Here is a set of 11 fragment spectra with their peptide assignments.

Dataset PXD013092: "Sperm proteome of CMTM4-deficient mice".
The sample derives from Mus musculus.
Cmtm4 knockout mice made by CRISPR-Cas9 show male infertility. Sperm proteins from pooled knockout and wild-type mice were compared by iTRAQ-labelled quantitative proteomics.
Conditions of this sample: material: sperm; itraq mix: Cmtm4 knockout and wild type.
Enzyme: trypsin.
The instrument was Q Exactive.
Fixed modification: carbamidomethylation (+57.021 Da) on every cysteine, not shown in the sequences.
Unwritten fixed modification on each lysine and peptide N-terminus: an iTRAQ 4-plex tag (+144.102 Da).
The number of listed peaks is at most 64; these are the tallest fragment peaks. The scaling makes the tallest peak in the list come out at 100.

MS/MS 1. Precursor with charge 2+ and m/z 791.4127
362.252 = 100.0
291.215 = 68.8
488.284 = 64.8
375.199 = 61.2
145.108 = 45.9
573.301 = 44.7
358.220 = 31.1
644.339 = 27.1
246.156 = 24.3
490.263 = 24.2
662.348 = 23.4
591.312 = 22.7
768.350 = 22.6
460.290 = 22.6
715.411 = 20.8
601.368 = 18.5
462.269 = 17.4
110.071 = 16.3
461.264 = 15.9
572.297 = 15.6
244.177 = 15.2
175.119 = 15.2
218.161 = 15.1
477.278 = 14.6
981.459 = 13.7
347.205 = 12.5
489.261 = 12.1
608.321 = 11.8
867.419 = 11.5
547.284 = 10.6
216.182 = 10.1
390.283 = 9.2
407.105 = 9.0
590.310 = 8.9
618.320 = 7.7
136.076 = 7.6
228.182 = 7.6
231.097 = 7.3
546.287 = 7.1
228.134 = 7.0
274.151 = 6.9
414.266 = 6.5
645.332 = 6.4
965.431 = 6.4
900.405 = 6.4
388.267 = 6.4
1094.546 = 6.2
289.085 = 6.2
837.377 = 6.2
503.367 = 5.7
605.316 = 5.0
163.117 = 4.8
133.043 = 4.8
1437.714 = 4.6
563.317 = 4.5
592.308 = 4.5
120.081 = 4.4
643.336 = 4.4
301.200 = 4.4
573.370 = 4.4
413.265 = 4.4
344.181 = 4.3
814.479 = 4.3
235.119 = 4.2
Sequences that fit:
  TELLNVCMDAK, probability 99%
Theoretical neutral mass: 1580.8146 Da
Cleavages seen: 10 of 10
Taxon: Mus musculus
Measured neutral mass: 1580.811 Da
Peak assignments: Imm-C(cam) at 133.04; cleaved tag at 145.11; a1 at 218.16; internal LN at 228.13; b1 at 246.16; y1 at 291.22; a2 at 347.21; y2 at 362.25; b2 at 375.20; internal CMD at 407.11; a3 at 460.29; y3 at 477.28; b3 at 488.28; a4 at 573.37; y4-H2O at 590.31; b4 at 601.37; y4 at 608.32; b5 at 715.41; y5 at 768.35; b6 at 814.48; y6 at 867.42; y7 at 981.46; y8 at 1094.55

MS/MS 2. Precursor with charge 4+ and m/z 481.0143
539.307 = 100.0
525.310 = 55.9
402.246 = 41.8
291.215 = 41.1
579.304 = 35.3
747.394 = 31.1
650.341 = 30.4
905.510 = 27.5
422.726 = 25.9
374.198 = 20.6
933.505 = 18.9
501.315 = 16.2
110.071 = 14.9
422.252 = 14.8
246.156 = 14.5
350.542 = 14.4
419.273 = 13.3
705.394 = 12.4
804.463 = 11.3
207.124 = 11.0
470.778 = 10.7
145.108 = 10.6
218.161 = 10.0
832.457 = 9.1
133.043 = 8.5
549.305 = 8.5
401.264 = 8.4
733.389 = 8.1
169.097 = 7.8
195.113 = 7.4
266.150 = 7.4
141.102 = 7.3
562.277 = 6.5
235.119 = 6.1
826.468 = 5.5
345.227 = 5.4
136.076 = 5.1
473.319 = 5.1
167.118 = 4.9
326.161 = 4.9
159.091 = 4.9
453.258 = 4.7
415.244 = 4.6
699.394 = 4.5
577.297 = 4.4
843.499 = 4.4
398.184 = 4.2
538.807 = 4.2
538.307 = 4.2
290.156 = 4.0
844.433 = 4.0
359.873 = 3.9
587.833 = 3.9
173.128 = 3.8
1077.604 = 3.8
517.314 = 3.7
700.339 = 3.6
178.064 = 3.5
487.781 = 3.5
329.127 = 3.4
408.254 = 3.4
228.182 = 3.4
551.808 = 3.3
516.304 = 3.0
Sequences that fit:
  TVGVWRPHPPACQK, probability 99%
Theoretical neutral mass: 1920.0396 Da
Cleavages seen: 12 of 13
Taxon: Mus musculus
Measured neutral mass: 1920.028 Da
Peak assignments: Imm-H at 110.07; Imm-C(cam) at 133.04; internal PA-CO at 141.10; cleaved tag at 145.11; Imm-W at 159.09; internal PP-CO at 167.12; internal PA at 169.10; internal PP at 195.11; internal PH-CO at 207.12; a1 at 218.16; internal PH at 235.12; b1 at 246.16; internal PPA at 266.15; y3^2 at 290.16; y1 at 291.22; internal PAC at 329.13; b2 at 345.23; b8^3 at 359.87; y5^2 at 374.20; y2-H2O at 401.26; b3 at 402.25; y2 at 419.27; b6^2 at 422.25; y6^2 at 422.73; b7^2 at 470.78; a4 at 473.32; b4 at 501.32; b8^2 at 539.31; y3-NH3 at 562.28; internal WRPH at 577.30; y3 at 579.30; b9^2 at 587.83; y4 at 650.34; y5 at 747.39; b6-NH3 at 826.47; b6 at 843.50; b8 at 1077.60

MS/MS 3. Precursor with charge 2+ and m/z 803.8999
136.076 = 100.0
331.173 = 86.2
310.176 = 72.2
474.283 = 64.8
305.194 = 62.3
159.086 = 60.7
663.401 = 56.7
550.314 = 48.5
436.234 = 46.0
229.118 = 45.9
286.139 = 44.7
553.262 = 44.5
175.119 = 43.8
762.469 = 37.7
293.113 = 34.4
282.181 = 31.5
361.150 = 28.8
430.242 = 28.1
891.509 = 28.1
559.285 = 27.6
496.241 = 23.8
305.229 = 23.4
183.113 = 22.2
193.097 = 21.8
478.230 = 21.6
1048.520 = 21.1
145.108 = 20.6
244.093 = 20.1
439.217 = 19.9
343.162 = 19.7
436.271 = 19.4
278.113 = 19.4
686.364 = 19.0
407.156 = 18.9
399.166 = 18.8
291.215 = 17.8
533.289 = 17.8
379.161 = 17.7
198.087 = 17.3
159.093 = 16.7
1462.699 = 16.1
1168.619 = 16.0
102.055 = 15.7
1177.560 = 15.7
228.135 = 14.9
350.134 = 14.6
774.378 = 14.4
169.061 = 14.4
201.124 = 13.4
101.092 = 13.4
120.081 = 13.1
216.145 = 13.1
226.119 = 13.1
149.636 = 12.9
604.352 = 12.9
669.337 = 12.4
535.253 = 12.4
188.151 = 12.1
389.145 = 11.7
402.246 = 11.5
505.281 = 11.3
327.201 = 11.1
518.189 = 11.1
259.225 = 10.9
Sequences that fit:
  ADVESQFPDWIR, probability 99%
Theoretical neutral mass: 1605.7909 Da
Cleavages seen: 8 of 11
Taxon: Mus musculus
Measured neutral mass: 1605.785 Da
Peak assignments: Imm-E at 102.06; Imm-F at 120.08; cleaved tag at 145.11; Imm-W at 159.09; y1 at 175.12; a1 at 188.15; b1 at 216.15; b2 at 331.17; internal PDW at 399.17; a3 at 402.25; b3 at 430.24; y3 at 474.28; b4 at 559.29; y5-NH3 at 669.34; y5 at 686.36; b6 at 774.38; y8 at 1048.52; y9 at 1177.56

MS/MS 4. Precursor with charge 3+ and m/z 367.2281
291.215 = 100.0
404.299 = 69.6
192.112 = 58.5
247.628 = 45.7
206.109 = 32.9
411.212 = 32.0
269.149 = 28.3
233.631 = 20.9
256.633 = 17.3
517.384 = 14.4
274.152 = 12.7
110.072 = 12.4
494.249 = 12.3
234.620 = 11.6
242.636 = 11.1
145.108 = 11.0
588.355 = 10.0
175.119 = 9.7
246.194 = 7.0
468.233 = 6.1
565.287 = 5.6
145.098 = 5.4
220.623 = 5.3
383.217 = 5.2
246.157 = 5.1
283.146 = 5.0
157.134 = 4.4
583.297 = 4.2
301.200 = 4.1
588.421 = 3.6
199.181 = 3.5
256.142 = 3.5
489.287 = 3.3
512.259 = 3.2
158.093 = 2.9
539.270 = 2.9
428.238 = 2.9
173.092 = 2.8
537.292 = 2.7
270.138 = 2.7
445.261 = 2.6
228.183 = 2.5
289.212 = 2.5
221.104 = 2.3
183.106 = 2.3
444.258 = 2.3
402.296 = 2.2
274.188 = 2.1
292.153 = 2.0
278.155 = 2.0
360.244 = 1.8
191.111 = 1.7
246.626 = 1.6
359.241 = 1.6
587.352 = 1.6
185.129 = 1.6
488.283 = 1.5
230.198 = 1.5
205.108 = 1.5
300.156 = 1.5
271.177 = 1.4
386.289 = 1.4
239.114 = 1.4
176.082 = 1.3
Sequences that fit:
  EHTALLK, probability 99%
Theoretical neutral mass: 1098.6641 Da
Cleavages seen: 6 of 6
Taxon: Mus musculus
Measured neutral mass: 1098.662 Da
Peak assignments: Imm-H at 110.07; internal TA-CO at 145.10; cleaved tag at 145.11; internal AL-CO at 157.13; internal TA at 173.09; internal AL at 185.13; b2^2 at 206.11; internal HT-H2O at 221.10; internal HT at 239.11; a1 at 246.16; b3-H2O^2 at 247.63; b3^2 at 256.63; b1 at 274.15; y1-NH3 at 274.19; b4-H2O^2 at 283.15; y1 at 291.22; b4^2 at 292.15; a2 at 383.22; y2-H2O at 386.29; y2 at 404.30; b2 at 411.21; b3-H2O at 494.25; b3 at 512.26; y3 at 517.38; b4-H2O at 565.29; b4 at 583.30; y4 at 588.42

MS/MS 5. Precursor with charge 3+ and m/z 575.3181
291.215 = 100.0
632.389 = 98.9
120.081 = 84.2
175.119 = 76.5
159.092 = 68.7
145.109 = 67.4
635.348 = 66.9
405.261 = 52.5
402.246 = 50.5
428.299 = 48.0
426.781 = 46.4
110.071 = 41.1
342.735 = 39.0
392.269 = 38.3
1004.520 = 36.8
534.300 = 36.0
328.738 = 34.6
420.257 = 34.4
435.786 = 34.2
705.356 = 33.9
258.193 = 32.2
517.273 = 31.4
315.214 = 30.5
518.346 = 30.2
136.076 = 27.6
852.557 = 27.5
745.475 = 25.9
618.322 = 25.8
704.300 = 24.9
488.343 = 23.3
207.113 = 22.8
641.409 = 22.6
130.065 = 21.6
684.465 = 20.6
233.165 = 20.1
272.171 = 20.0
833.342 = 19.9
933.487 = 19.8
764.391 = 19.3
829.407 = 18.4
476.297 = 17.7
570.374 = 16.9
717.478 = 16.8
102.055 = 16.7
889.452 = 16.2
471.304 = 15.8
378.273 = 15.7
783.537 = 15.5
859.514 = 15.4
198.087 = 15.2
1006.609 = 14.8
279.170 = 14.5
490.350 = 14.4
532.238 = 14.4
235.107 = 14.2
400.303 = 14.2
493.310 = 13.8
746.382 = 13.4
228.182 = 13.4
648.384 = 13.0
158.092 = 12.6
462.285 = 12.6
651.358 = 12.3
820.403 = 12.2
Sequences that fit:
  LFIGGLNTETNEK, probability 99%
Theoretical neutral mass: 1722.9396 Da
Cleavages seen: 11 of 12
Measured neutral mass: 1722.932 Da
Peak assignments: Imm-E at 102.06; Imm-F at 120.08; cleaved tag at 145.11; b1 at 258.19; y1 at 291.22; y2-H2O at 402.25; b2 at 405.26; y2 at 420.26; a3 at 490.35; y3-NH3 at 517.27; b3 at 518.35; y3 at 534.30; y4-NH3 at 618.32; b5 at 632.39; y4 at 635.35; a6 at 717.48; b6 at 745.48; y5-H2O at 746.38; y5 at 764.39; b7 at 859.51

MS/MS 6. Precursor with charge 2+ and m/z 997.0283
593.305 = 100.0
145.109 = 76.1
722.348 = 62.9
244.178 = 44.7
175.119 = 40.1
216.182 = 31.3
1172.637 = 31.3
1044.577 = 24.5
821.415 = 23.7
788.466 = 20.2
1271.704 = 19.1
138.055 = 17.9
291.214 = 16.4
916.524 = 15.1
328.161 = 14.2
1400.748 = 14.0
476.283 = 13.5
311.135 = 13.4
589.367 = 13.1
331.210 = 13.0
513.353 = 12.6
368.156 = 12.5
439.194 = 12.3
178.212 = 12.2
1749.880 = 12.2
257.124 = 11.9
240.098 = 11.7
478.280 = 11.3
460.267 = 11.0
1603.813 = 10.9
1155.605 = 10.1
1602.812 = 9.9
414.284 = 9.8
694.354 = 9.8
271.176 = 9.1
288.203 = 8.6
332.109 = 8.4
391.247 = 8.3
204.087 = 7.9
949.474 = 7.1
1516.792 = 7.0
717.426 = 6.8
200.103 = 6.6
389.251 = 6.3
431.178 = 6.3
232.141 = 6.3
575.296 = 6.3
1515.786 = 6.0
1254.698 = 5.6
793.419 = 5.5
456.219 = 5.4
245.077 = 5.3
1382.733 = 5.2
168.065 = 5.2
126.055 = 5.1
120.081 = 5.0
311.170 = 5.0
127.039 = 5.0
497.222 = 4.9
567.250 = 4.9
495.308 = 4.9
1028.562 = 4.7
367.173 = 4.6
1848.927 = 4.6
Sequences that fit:
  VFSDEVQQQAQLSTIR, probability 99%
Theoretical neutral mass: 1992.0398 Da
Cleavages seen: 15 of 15
Taxon: Mus musculus
Measured neutral mass: 1992.042 Da
Peak assignments: Imm-F at 120.08; cleaved tag at 145.11; y1 at 175.12; internal QA at 200.10; a1 at 216.18; b1 at 244.18; internal DE at 245.08; internal QQ at 257.12; y2-NH3 at 271.18; y2 at 288.20; internal QQA at 328.16; internal SDE at 332.11; y3 at 389.25; b2 at 391.25; internal SDEV at 431.18; internal QQQA at 456.22; b3-H2O at 460.27; y4 at 476.28; b3 at 478.28; b4-H2O at 575.30; y5 at 589.37; b4 at 593.31; a5 at 694.35; y6 at 717.43; b5 at 722.35; y7 at 788.47; a6 at 793.42; b6 at 821.42; y8 at 916.52; b7 at 949.47; y9 at 1044.58; y10-NH3 at 1155.61; y10 at 1172.64; y11 at 1271.70; y12-H2O at 1382.73; y12 at 1400.75; y13 at 1515.79; y13+i at 1516.79; y14 at 1602.81; y14+i at 1603.81; y15 at 1749.88

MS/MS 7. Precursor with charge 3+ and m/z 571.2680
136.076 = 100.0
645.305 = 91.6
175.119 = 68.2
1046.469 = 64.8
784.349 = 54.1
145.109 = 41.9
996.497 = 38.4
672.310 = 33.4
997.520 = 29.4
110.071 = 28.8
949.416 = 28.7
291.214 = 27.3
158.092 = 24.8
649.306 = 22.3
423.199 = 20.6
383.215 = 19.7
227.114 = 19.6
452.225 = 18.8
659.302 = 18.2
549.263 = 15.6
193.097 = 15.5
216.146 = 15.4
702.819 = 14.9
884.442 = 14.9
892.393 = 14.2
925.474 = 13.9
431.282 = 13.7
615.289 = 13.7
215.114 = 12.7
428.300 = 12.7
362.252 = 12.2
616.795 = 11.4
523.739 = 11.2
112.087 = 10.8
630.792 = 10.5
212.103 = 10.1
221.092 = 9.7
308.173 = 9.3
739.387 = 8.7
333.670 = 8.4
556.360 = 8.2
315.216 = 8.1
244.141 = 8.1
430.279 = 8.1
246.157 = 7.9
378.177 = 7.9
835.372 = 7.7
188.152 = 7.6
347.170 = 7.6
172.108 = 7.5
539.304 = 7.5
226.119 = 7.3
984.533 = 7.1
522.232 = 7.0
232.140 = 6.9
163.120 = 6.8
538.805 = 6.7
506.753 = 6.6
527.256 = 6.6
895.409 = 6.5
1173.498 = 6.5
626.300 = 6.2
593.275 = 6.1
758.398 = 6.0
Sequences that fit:
  YDSRPGGYGYGYGR, probability 99%
Theoretical neutral mass: 1710.7872 Da
Cleavages seen: 12 of 13
Taxon: Mus musculus
Measured neutral mass: 1710.782 Da
Peak assignments: Imm-R-NH3 at 112.09; Imm-Y at 136.08; cleaved tag at 145.11; y1-NH3 at 158.09; y1 at 175.12; internal GY-CO at 193.10; internal PGG at 212.10; y2-NH3 at 215.11; internal SR-CO at 216.15; internal GY at 221.09; y2 at 232.14; internal SR at 244.14; b1 at 308.17; b4^2 at 333.67; y3-NH3 at 378.18; b2 at 423.20; y4 at 452.23; y10^2 at 523.74; b9^2 at 549.26; y11-NH3^2 at 593.28; y5 at 615.29; b10^2 at 630.79; y12^2 at 645.31; b4-NH3 at 649.31; b11^2 at 659.30; y6 at 672.31; y13^2 at 702.82; y7 at 835.37; y8 at 892.39; y9 at 949.42; y10 at 1046.47

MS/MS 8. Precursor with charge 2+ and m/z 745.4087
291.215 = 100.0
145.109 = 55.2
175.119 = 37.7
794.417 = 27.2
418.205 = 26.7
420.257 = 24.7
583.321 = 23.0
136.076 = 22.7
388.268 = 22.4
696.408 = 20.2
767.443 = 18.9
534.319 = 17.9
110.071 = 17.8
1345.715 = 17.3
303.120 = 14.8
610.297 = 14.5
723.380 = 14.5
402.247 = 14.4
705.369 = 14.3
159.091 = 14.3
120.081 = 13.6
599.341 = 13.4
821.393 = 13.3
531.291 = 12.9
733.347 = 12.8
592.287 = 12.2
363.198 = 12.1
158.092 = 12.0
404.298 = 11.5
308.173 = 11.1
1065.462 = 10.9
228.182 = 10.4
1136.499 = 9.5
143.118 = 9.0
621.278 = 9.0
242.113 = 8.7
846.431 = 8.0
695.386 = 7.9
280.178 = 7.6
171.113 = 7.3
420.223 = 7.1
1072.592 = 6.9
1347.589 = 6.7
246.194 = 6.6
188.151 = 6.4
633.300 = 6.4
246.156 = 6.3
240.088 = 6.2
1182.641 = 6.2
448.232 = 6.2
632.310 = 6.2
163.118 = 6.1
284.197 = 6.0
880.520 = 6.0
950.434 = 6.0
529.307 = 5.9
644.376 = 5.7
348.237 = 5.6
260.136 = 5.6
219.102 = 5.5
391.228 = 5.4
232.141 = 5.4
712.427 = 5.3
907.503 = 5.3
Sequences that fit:
  SADLLLPSADTSR, probability 90%
Theoretical neutral mass: 1488.7906 Da
Cleavages seen: 7 of 12
Measured neutral mass: 1488.803 Da
Peak assignments: cleaved tag at 145.11; y1-NH3 at 158.09; y1 at 175.12; b1 at 232.14; y3 at 363.20; b3 at 418.21; b4 at 531.29; b5 at 644.38; y7 at 733.35; y8 at 846.43; y10 at 1072.59

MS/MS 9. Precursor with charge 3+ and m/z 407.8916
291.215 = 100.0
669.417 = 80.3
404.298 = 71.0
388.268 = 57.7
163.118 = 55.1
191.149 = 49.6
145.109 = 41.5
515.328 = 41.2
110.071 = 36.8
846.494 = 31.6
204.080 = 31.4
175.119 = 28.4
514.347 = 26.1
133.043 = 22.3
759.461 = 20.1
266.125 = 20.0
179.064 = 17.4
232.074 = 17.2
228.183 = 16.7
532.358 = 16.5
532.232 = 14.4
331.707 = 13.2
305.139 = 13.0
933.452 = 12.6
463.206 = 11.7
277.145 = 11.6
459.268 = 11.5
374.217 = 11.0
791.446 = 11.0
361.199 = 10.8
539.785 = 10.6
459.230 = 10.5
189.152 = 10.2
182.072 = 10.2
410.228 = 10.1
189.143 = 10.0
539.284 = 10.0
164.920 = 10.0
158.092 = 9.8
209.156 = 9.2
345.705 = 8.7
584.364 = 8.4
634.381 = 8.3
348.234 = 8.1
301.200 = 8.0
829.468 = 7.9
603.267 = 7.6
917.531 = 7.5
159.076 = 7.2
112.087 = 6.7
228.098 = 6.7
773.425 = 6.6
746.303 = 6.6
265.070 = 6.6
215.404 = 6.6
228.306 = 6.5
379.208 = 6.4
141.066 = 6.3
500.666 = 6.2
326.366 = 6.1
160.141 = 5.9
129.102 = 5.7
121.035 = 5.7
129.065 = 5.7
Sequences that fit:
  CASSAGRPK, probability 99%
Theoretical neutral mass: 1220.6539 Da
Cleavages seen: 6 of 8
Taxon: Mus musculus
Measured neutral mass: 1220.653 Da
Peak assignments: Imm-R-NH3 at 112.09; Imm-C(cam) at 133.04; cleaved tag at 145.11; a1 at 277.15; y1 at 291.22; y4^2 at 301.20; b1 at 305.14; y2 at 388.27; y8^2 at 459.27; b3 at 463.21; b4-H2O at 532.23; y4-NH3 at 584.36; b5-H2O at 603.27; y6 at 759.46; y7-NH3 at 829.47; y7 at 846.49; y8 at 917.53

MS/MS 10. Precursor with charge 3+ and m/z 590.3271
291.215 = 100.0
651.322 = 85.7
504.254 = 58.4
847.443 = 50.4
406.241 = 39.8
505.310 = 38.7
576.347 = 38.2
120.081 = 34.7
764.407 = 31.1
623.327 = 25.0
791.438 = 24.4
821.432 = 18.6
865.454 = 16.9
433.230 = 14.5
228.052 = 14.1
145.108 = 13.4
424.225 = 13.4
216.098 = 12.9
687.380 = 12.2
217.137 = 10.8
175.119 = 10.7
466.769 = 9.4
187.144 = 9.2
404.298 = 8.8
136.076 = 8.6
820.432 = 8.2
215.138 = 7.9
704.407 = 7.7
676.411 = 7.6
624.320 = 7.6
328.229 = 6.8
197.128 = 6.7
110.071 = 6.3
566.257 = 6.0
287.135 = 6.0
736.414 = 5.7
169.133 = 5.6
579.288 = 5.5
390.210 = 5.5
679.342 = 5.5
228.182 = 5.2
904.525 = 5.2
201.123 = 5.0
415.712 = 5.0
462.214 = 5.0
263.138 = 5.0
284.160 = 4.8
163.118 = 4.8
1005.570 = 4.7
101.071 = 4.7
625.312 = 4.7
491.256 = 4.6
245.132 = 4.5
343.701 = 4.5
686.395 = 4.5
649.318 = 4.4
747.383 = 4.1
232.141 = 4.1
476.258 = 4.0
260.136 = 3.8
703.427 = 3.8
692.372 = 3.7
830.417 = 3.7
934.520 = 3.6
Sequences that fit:
  STGNFLTLSQAVDK, probability 99%
Theoretical neutral mass: 1767.9610 Da
Cleavages seen: 12 of 13
Taxon: Mus musculus
Measured neutral mass: 1767.959 Da
Peak assignments: Imm-Q at 101.07; Imm-F at 120.08; cleaved tag at 145.11; internal LT-CO at 187.14; internal LT-H2O at 197.13; internal LS at 201.12; internal LT at 215.14; internal SQ at 216.10; b1 at 232.14; internal SQA at 287.14; y1 at 291.22; y5-H2O^2 at 343.70; b3 at 390.21; y2 at 406.24; a4 at 476.26; b4 at 504.25; y3 at 505.31; y4 at 576.35; a5 at 623.33; b5 at 651.32; y5-H2O at 686.40; y5-NH3 at 687.38; y5 at 704.41; a6 at 736.41; b6-NH3 at 747.38; b6 at 764.41; y6 at 791.44; b7-H2O at 847.44; b7 at 865.45; y7 at 904.53; y8 at 1005.57

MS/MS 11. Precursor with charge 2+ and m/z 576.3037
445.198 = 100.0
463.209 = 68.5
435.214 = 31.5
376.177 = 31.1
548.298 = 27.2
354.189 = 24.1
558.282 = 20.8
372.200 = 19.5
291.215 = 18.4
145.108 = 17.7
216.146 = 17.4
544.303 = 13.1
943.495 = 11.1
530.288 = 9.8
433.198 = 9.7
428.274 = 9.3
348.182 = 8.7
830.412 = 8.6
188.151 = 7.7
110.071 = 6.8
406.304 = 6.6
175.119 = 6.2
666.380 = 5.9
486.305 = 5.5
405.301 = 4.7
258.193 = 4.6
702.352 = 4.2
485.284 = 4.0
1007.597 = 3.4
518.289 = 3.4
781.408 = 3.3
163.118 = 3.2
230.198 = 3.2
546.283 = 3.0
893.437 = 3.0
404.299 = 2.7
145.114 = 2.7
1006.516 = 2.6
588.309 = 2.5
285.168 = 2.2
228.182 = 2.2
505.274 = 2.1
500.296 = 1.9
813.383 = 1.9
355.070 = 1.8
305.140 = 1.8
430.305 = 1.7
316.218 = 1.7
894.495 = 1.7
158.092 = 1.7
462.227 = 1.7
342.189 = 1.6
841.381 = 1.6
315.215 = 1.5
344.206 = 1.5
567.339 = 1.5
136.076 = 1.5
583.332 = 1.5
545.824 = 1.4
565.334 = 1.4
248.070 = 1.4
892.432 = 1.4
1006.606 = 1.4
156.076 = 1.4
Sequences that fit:
  IQNM(+15.99)VSSGR, probability 90%
Theoretical neutral mass: 1150.5886 Da
Cleavages seen: 4 of 8
Taxon: Mus musculus
Measured neutral mass: 1150.593 Da
Peak assignments: cleaved tag at 145.11; y1-NH3 at 158.09; y1 at 175.12; a1 at 230.20; b1 at 258.19; b3 at 500.30; y5 at 505.27; prec-CH4SO^2 at 544.30; b4-CH4SO at 583.33; y6-CH4SO at 588.31; y7-CH4SO at 702.35; y8-CH4SO at 830.41